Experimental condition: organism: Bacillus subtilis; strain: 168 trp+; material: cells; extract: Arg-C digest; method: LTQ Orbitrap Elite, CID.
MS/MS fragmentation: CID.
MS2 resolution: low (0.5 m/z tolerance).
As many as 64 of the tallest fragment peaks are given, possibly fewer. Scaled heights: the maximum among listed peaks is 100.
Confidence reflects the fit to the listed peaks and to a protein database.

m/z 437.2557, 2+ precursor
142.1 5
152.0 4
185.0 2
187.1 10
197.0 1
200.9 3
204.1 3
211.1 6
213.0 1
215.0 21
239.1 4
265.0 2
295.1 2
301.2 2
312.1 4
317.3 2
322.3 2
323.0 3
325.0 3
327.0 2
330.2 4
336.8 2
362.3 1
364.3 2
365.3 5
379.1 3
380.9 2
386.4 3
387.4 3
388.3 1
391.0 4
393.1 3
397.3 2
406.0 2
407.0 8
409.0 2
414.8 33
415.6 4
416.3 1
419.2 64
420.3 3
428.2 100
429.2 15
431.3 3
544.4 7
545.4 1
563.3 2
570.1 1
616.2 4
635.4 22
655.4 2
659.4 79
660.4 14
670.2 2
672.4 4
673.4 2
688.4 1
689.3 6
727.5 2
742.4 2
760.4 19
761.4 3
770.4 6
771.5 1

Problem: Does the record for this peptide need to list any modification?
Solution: Nope.

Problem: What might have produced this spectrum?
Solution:
- LTDINIGK	secure, 99%

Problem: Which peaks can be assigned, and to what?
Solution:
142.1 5 none
152.0 4 none
185.0 2 none
187.1 10 a2 or y2-NH3
197.0 1 none
200.9 3 none
204.1 3 y2
211.1 6 none
213.0 1 none
215.0 21 b2
239.1 4 none
265.0 2 none
295.1 2 none
301.2 2 none
312.1 4 b3-H2O
317.3 2 y3
322.3 2 none
323.0 3 none
325.0 3 none
327.0 2 none
330.2 4 none
336.8 2 none
362.3 1 none
364.3 2 none
365.3 5 none
379.1 3 none
380.9 2 none
386.4 3 none
387.4 3 none
388.3 1 none
391.0 4 none
393.1 3 none
397.3 2 none
406.0 2 none
407.0 8 none
409.0 2 none
414.8 33 none
415.6 4 none
416.3 1 none
419.2 64 none
420.3 3 none
428.2 100 p-H2O^2
429.2 15 none
431.3 3 y4
544.4 7 y5
545.4 1 y5 13C
563.3 2 none
570.1 1 none
616.2 4 none
635.4 22 none
655.4 2 none
659.4 79 y6
660.4 14 y6 13C
670.2 2 none
672.4 4 none
673.4 2 none
688.4 1 none
689.3 6 none
727.5 2 none
742.4 2 none
760.4 19 y7
761.4 3 y7 13C
770.4 6 none
771.5 1 none